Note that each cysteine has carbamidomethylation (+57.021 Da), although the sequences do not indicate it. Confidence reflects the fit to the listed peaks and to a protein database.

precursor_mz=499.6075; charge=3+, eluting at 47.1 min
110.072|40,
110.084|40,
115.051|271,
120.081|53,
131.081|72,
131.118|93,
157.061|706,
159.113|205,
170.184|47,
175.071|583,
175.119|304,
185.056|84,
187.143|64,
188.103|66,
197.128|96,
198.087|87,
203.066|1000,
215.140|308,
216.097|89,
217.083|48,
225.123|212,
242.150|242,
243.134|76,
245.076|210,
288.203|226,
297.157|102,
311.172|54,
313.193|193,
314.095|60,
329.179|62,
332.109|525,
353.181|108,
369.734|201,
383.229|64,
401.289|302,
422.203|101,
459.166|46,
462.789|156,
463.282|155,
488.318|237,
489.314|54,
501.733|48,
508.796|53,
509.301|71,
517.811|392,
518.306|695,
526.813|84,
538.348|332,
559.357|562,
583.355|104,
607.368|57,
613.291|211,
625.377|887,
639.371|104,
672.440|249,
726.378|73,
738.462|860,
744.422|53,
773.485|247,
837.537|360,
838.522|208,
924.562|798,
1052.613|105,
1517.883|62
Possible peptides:
* SDELQSVISHLLR, probability 99%
Modified residues: none
Elemental formula: C64H109N19O22
Monoisotopic mass: 1495.7995 Da
Bond coverage: 11 of 12
Protein match: Sorting nexin-4 (SNX4, O95219)
Residues: 227-239
Residues the ladder does not order: S1-D2
Peaks accounted for: 110.072 is H immonium | 175.071 is a2 | 175.119 is y1 | 185.056 is b2-H2O | 188.103 is internal QS-CO | 198.087 is internal QS-H2O | 203.066 is b2 | 215.140 is internal EL-CO | 216.097 is internal QS | 217.083 is internal DE-CO | 225.123 is internal EL-H2O | 242.150 is internal LQ | 243.134 is internal EL | 245.076 is internal DE | 288.203 is y2 | 311.172 is internal LQS-H2O | 313.193 is y5++ | 314.095 is b3-H2O | 329.179 is internal LQS | 332.109 is b3 | 369.734 is y6++ | 401.289 is y3 | 462.789 is y8++ | 517.811 is y9-H2O++ | 518.306 is y9-NH3++ | 526.813 is y9++ | 538.348 is y4 | 583.355 is y10++ | 607.368 is y5-H2O | 625.377 is y5 | 738.462 is y6 | 837.537 is y7 | 924.562 is y8 | 1052.613 is y9

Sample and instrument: Organism: Homo sapiens. Sample details: run type: fraction series; strain: Hep3B; material: cells; health: hepatocellular carcinoma; method: Q Exactive, data-dependent LC-MS/MS; fraction: fraction 16. Precursor fragmentation: HCD.